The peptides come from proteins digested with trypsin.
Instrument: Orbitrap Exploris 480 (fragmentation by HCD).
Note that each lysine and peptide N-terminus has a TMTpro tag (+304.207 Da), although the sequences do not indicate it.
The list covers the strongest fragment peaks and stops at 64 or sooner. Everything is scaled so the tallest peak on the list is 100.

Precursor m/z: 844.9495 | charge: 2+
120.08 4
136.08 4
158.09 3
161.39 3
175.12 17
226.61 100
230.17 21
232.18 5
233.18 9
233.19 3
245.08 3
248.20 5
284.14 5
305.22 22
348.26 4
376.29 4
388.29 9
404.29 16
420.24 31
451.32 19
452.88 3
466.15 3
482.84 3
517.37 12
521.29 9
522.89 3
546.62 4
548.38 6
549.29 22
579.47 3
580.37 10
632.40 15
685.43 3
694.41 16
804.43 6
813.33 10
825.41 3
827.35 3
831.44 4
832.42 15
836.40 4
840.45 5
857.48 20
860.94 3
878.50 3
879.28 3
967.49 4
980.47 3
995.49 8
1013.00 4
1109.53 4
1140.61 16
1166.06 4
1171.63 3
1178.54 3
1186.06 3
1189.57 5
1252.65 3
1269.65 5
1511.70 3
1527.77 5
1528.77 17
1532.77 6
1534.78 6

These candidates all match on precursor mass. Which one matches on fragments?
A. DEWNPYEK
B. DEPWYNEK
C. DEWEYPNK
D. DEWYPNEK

DEPWYNEK, listed as B.

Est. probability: 99%
Fragment assignments: 136.08 is Imm-Y, 305.22 is intact tag, 420.24 is b1, 451.32 is y1, 521.29 is a2, 549.29 is b2, 580.37 is y2, 694.41 is y3, 804.43 is a4, 832.42 is b4, 840.45 is y4-NH3, 857.48 is y4, 967.49 is a5, 995.49 is b5, 1109.53 is b6, 1140.61 is y6, 1269.65 is y7